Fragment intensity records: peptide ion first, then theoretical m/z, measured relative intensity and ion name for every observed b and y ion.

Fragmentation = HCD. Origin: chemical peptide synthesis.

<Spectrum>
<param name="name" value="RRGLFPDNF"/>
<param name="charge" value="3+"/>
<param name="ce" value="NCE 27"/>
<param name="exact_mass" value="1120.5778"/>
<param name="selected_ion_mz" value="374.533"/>
<mz>166.09 185.62 242.16 315.70 364.22 421.74 478.76 483.32</mz>
<intensity>204 7 73 999 15 865 354 9</intensity>
<ion>"y(1)" "b(3)^2" "b(4)^2" "b(5)^2" "b(6)^2" "b(7)^2" "b(8)^2" "b(4)"</ion>
</Spectrum>

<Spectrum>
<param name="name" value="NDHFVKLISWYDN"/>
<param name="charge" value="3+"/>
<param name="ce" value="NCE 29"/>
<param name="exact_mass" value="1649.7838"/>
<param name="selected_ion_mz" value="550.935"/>
<mz>133.06 230.08 248.09 367.14 484.27 514.20 613.27 620.83 759.87 854.45 967.54</mz>
<intensity>999 136 336 233 171 204 385 195 220 187 175</intensity>
<ion>"y(1)" "b(2)" "y(2)" "b(3)" "b(8)^2" "b(4)" "b(5)" "b(10)^2" "b(12)^2" "b(7)" "b(8)"</ion>
</Spectrum>

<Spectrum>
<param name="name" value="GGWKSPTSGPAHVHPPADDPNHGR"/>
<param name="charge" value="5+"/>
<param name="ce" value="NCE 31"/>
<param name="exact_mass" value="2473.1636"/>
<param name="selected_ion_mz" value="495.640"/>
<mz>115.05 175.12 185.10 232.14 242.12 258.63 290.65 301.13 307.16 326.82 348.16 357.68 359.17 369.20 404.86 405.68 429.22 429.71 441.20 467.23 478.24 483.24 483.56 489.72 507.24 516.26 538.25 539.59 558.60 580.30 582.28 587.61 606.78 613.31 621.29 631.82 632.30 653.65 656.31 695.32 700.35 714.36 724.84 760.36 787.38 801.39 808.89 810.35 837.40 858.41 880.91 881.39 978.44 1026.50 1075.49 1212.55</mz>
<intensity>57 52 69 116 36 14 656 53 76 24 84 21 207 206 18 23 91 15 31 22 8 145 92 327 63 274 999 232 167 524 153 273 113 34 45 19 115 25 38 78 86 49 67 59 13 16 20 58 21 37 19 64 106 12 80 12</intensity>
<ion>"b(2)" "y(1)" "y(3)^2" "y(2)" "y(4)^2" "b(5)^2" "y(5)^2" "b(3)" "b(6)^2" "y(9)^3" "y(6)^2" "b(7)^2" "y(10)^3" "y(3)" "y(11)^3" "y(7)^2" "b(4)" "b(9)^2" "y(8)^2" "b(14)^3" "b(10)^2" "y(4)" "y(13)^3" "y(9)^2" "y(14)^3" "b(5)" "y(10)^2" "y(15)^3" "y(16)^3" "y(5)" "b(12)^2" "y(17)^3" "y(11)^2" "b(6)" "y(18)^3" "b(13)^2" "b(19)^3" "y(19)^3" "y(12)^2" "y(6)" "b(14)^2" "b(7)" "y(13)^2" "y(14)^2" "y(22)^3" "b(8)" "y(15)^2" "y(7)" "y(16)^2" "b(9)" "y(17)^2" "y(8)" "y(9)" "b(11)" "y(10)" "y(11)"</ion>
</Spectrum>

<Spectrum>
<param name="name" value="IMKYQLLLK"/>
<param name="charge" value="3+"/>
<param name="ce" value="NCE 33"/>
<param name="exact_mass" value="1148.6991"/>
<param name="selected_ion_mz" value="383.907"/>
<mz>147.11 245.13 260.20 373.23 373.28 453.29 486.36 518.81 536.29 614.42 664.35 777.49 905.58</mz>
<intensity>639 31 510 24 294 209 289 59 26 177 130 999 229</intensity>
<ion>"y(1)" "b(2)" "y(2)" "b(3)" "y(3)" "y(7)^2" "y(4)" "y(8)^2" "b(4)" "y(5)" "b(5)" "y(6)" "y(7)"</ion>
</Spectrum>

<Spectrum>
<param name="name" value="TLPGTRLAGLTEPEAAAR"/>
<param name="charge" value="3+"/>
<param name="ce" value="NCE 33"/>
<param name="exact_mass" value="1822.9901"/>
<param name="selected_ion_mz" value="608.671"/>
<mz>175.12 215.14 246.16 307.67 317.19 388.23 434.26 517.27 614.33 654.37 677.88 728.40 743.37 754.41 756.91 805.44 810.48 844.42 867.50 957.50 980.59 1014.52 1085.56 1198.64 1210.68 1436.77</mz>
<intensity>35 78 11 197 19 85 39 48 347 9 4 12 44 4 40 999 2 38 36 3 4 15 9 10 10 3</intensity>
<ion>"y(1)" "b(2)" "y(2)" "y(6)^2" "y(3)" "y(4)" "b(9)^2" "y(5)" "y(6)" "b(13)^2" "y(13)^2" "y(14)^2" "y(7)" "b(15)^2" "y(15)^2" "y(16)^2" "b(8)" "y(8)" "b(9)" "y(9)" "b(10)" "y(10)" "y(11)" "y(12)" "b(12)" "b(14)"</ion>
</Spectrum>

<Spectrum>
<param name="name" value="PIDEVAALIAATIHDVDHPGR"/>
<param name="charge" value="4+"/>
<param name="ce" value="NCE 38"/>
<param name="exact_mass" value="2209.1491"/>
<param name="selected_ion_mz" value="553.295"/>
<mz>165.10 175.12 211.14 232.14 233.63 311.48 326.17 329.19 349.18 398.19 406.54 430.22 455.21 466.25 466.72 523.26 554.28 573.79 581.28 609.30 625.32 644.82 679.35 680.35 696.36 701.37 757.91 793.43 795.37 809.44 828.94 932.43 1045.52 1146.57 1217.60 1288.64</mz>
<intensity>31 76 134 65 23 26 346 504 21 24 39 37 430 999 817 200 328 209 134 430 418 730 26 250 670 226 62 41 509 200 32 567 76 55 32 40</intensity>
<ion>"y(3)^2" "y(1)" "b(2)" "y(2)" "y(4)^2" "y(8)^3" "b(3)" "y(3)" "y(9)^3" "y(7)^2" "y(11)^3" "y(12)^3" "b(4)" "y(4)" "y(8)^2" "y(9)^2" "b(5)" "y(10)^2" "y(5)" "y(11)^2" "b(6)" "y(12)^2" "b(20)^3" "y(6)" "b(7)" "y(13)^2" "y(14)^2" "y(15)^2" "y(7)" "b(8)" "y(16)^2" "y(8)" "y(9)" "y(10)" "y(11)" "y(12)"</ion>
</Spectrum>

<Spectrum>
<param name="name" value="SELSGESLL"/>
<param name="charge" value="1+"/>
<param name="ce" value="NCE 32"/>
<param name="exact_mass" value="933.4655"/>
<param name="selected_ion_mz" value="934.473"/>
<mz>132.10 217.08 245.19 330.17 332.22 417.20 461.26 474.22 518.28 603.26 605.31 690.29 718.40 803.38</mz>
<intensity>24 999 104 622 77 340 28 466 29 274 61 238 36 66</intensity>
<ion>"y(1)" "b(2)" "y(2)" "b(3)" "y(3)" "b(4)" "y(4)" "b(5)" "y(5)" "b(6)" "y(6)" "b(7)" "y(7)" "b(8)"</ion>
</Spectrum>

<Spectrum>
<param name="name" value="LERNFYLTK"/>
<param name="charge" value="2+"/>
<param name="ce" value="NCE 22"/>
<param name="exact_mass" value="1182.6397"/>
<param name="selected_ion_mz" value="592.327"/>
<mz>147.11 243.13 248.16 361.24 412.21 471.26 519.27 524.31 660.35 823.41 936.49 1037.54</mz>
<intensity>524 36 736 184 39 400 166 51 60 323 999 643</intensity>
<ion>"y(1)" "b(2)" "y(2)" "y(3)" "b(6)^2" "y(7)^2" "b(8)^2" "y(4)" "b(5)" "b(6)" "b(7)" "b(8)"</ion>
</Spectrum>

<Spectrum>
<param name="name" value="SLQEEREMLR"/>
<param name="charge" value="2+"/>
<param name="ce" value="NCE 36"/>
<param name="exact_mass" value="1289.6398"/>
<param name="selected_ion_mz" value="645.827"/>
<mz>175.12 201.12 288.20 329.18 352.70 417.22 419.24 545.77 548.29 704.39 743.37 872.41 1003.45 1090.53 1116.54</mz>
<intensity>999 225 90 42 319 291 287 95 202 32 93 194 231 27 161</intensity>
<ion>"y(1)" "b(2)" "y(2)" "b(3)" "y(5)^2" "y(6)^2" "y(3)" "y(8)^2" "y(4)" "y(5)" "b(6)" "b(7)" "b(8)" "y(8)" "b(9)"</ion>
</Spectrum>

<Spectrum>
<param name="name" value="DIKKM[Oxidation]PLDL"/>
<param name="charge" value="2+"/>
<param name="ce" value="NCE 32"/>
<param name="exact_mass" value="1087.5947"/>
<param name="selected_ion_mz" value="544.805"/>
<mz>132.10 229.12 247.13 316.68 357.21 360.21 365.20 421.74 430.75 457.27 479.26 485.31 487.29 604.30 632.34 729.40 732.40 842.48 860.49 957.51</mz>
<intensity>397 629 798 53 58 79 322 743 880 729 999 309 876 142 496 500 473 291 844 96</intensity>
<ion>"y(1)" "b(2)" "y(2)" "b(5)^2" "b(3)" "y(3)" "b(6)^2" "b(7)^2" "y(7)^2" "y(4)" "b(8)^2" "b(4)" "y(8)^2" "y(5)" "b(5)" "b(6)" "y(6)" "b(7)" "y(7)" "b(8)"</ion>
</Spectrum>

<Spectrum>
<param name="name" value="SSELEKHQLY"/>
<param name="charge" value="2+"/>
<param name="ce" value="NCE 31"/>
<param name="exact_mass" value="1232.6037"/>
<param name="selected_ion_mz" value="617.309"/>
<mz>175.07 182.08 295.17 304.11 344.69 406.20 409.21 417.20 423.22 465.76 470.23 526.77 530.28 546.24 560.28 573.79 674.34 688.38 811.39 817.42 930.50 939.45 1052.54 1059.55 1146.58</mz>
<intensity>324 261 237 367 4 90 12 99 44 128 999 271 97 70 198 130 20 166 73 196 140 168 23 66 6</intensity>
<ion>"b(2)" "y(1)" "y(2)" "b(3)" "y(5)^2" "b(7)^2" "y(6)^2" "b(4)" "y(3)" "y(7)^2" "b(8)^2" "b(9)^2" "y(8)^2" "b(5)" "y(4)" "y(9)^2" "b(6)" "y(5)" "b(7)" "y(6)" "y(7)" "b(8)" "b(9)" "y(8)" "y(9)"</ion>
</Spectrum>